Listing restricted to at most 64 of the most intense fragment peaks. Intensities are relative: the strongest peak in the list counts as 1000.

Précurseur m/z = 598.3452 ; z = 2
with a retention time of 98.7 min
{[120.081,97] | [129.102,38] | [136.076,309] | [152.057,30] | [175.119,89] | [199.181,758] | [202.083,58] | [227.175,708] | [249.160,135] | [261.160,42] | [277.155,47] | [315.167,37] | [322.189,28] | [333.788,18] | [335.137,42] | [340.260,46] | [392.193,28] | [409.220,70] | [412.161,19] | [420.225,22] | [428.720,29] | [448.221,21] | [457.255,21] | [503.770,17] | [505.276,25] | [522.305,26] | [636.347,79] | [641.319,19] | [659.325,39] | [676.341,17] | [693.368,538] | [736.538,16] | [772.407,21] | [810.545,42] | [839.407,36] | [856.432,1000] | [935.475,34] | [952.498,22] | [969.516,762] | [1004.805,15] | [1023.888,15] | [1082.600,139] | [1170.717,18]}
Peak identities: y1 +R = 175.12 | y2 +F = 322.19 | y3 +S = 409.22 | y4 +I = 522.31 | y5 +N = 636.35 | y6 +G = 693.37 | y7 +Y = 856.43 | y7^2 = 428.72 | y8 +I = 969.52 | y9 +L = 1082.60 | b2 +IL = 227.18 | b3 +I = 340.26 | y3-NH3 = 392.19 | y4-NH3 = 505.28 | y6-NH3 = 676.34 | y7-NH3 = 839.41 | y8-NH3 = 952.50 | a2 = 199.18 | IY-CO internal = 249.16 | IY internal = 277.16 | NIS internal = 315.17 | YGN internal = 335.14 | IYGN internal = 448.22 | imm(F) = 120.08 | imm(Y) = 136.08
Shortlist:
1. ILIYGNISFR - 99%
Modified residues: none; Molecular formula: C57H90N14O14; Monoisotopic mass: 1194.6761 Da; Precursor mass error: -0.2 ppm; Explained intensity: 91%; Backbone bonds with an ion: 9 of 9; Taxon: Homo sapiens

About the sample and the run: The origin of the sample is Homo sapiens. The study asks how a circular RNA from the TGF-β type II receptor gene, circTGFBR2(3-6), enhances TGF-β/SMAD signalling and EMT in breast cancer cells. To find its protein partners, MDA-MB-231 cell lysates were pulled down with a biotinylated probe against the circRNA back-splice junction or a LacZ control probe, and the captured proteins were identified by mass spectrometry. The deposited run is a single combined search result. Sample details: strain: MDA-MB-231; material: cell lysate; extract: RNA pull-down with biotinylated antisense probe, on-bead tryptic digest. The proteins had been digested by trypsin. Run on Orbitrap Exploris 480, fragmented with HCD.